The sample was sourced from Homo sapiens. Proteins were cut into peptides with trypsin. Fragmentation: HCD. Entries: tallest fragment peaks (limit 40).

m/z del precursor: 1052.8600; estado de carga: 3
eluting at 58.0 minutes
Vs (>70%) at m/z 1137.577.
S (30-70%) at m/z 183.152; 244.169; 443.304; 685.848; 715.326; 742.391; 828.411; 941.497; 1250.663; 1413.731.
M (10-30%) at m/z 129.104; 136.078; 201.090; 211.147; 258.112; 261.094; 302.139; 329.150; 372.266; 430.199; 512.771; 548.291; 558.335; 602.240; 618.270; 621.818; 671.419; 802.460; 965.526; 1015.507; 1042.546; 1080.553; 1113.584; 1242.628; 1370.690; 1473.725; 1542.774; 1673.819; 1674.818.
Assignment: LPPMM(ox)EIITAEQLMEYLGDYMLDAKPK, 0.35; or PLPM(ox)MEIITAEQLMEYLGDYMLDAKPK, 0.30; or LPPM(ox)MEIITAEQLMEYLGDYMLDAKPK, 0.30
Measured neutral mass: 3155.558 Da
Matched peaks under the best match: 244.17 [y2 +PK], 372.27 [y3 +K], 443.30 [y4 +A], 558.34 [y5 +D], 671.42 [y6 +L], 802.46 [y7 +M], 965.53 [y8 +Y], 1080.55 [y9 +D], 1137.58 [y10 +G], 1250.66 [y11 +L], 1413.73 [y12 +Y], 1542.77 [y13 +E], 1673.82 [y14 +M], 1473.73 [y25++], 211.15 [b2 +LP], 715.33 [b6], 828.41 [b7 +I], 941.50 [b8 +I], 1042.55 [b9 +T], 1113.58 [b10 +A], 1242.63 [b11 +E], 1370.69 [b12 +Q], 129.10 [y1-H2O], 183.15 [a2], 201.09 [int. AE], 258.11 [int. EQ], 261.09 [int. ME], 302.14 [int. TAE], 329.15 [int. AEQ], 430.20 [int. TAEQ], 602.24 [int. PPMM(ox)E], 618.27 [int. PMM(ox)EI], 136.08 [Y immonium], 1674.82 [y14 isotope]